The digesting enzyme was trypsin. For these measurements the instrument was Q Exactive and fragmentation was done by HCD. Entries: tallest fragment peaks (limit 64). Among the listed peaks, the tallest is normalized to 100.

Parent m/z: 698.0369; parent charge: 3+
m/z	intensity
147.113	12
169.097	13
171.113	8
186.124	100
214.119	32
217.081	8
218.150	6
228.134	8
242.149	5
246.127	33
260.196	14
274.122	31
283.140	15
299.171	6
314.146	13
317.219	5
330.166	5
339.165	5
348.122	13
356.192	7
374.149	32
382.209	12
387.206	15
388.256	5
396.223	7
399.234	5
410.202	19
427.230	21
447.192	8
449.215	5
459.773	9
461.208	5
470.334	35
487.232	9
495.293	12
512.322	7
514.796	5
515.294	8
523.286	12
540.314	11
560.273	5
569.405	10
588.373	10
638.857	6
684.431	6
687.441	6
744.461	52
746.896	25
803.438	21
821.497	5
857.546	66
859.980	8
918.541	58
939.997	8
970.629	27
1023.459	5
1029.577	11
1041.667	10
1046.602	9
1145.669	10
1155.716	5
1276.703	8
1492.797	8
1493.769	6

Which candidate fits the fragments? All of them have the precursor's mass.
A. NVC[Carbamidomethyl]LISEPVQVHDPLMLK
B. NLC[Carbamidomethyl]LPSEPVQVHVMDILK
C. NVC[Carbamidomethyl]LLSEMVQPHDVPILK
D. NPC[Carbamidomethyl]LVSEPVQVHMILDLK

Candidate C, NVC[Carbamidomethyl]LLSEMVQPHDVPILK. For the b and y ions, the match counts are 13 for A, 3 for B, 20 for C and 2 for D.

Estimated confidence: 0.99
Matched peaks: 147.113 [y1]; 186.124 [a2]; 214.119 [b2]; 217.081 [int SE]; 228.134 [int VQ]; 246.127 [int C[Carbamidomethyl]L-CO]; 260.196 [y2]; 274.122 [int C[Carbamidomethyl]L]; 330.166 [int LSE]; 348.122 [int SEM]; 374.149 [b3]; 387.206 [int C[Carbamidomethyl]LL]; 447.192 [int SEMV]; 449.215 [int PHDV]; 459.773 [y8²⁺]; 461.208 [int LSEM]; 470.334 [y4]; 487.232 [b4]; 514.796 [y9-H2O²⁺]; 515.294 [y9-NH3²⁺]; 569.405 [y5]; 638.857 [y11²⁺]; 684.431 [y6]; 746.896 [y13²⁺]; 803.438 [y14²⁺]; 821.497 [y7]; 859.980 [y15²⁺]; 918.541 [y8]; 939.997 [y16²⁺]; 1029.577 [y9-NH3]; 1046.602 [y9]; 1145.669 [y10]; 1276.703 [y11]; 1492.797 [y13]
Probable co-eluting peptide: LGANAILGVSLAVAK, 2+, precursor 698.93. Ions: 171.113 [b2]; 218.150 [y2]; 242.149 [b3]; 317.219 [y3]; 356.192 [b4]; 388.256 [y4]; 427.230 [b5]; 540.314 [b6]; 588.373 [y6]; 687.441 [y7]; 744.461 [y8]; 857.546 [y9]; 970.629 [y10]; 1041.667 [y11]; 1155.716 [y12]